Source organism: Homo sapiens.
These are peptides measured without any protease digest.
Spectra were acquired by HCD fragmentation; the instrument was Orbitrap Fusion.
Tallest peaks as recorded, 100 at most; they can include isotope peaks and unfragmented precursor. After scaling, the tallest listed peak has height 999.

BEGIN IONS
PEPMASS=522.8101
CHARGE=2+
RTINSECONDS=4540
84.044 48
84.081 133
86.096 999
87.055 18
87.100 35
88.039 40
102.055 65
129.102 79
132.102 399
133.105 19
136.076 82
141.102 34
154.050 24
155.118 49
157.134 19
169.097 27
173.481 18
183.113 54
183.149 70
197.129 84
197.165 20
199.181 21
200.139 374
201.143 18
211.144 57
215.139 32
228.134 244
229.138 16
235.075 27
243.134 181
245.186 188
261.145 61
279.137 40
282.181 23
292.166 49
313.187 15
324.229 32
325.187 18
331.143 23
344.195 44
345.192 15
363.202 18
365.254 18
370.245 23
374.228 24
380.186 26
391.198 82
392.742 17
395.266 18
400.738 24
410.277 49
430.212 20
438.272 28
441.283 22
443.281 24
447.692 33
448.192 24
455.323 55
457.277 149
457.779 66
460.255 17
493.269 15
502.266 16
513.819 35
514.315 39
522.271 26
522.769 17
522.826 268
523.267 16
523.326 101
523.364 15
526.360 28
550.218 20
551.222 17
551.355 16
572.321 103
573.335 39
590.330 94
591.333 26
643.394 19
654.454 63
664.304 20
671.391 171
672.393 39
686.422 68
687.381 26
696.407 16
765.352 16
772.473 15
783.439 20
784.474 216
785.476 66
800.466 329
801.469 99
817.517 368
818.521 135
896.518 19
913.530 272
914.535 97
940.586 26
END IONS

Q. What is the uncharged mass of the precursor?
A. Evaluating 2 × (m/z − 1.00728) gives 1043.606 Da.

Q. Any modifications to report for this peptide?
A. No.

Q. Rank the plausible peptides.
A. KLQAMVIEI
Probability: 0.99
Lower-ranked matches: none close

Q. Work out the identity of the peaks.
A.
132.102 y1
261.145 y2
374.228 y3
370.245 b3
441.283 b4
572.321 b5
671.391 b6
784.474 b7
392.742 b7^2+
243.134 y2-18
643.394 a6
313.187 internal LQA
331.143 internal QAM
430.212 internal QAMV
84.044 imm. E-18
84.081 imm. K-17
86.096 imm. L/I
102.055 imm. E
87.100 imm. L/I 13C
133.105 y1 13C
672.393 b6 13C
785.476 b7 13C
Likely interfering peptide: NLYKAPILL (2+, m/z 522.83): b2 228.134, y2 245.186, b3 391.198, y4 455.323, y5 526.360, b5 590.330, y6 654.454, b6 687.381, b7 800.466, y7 817.517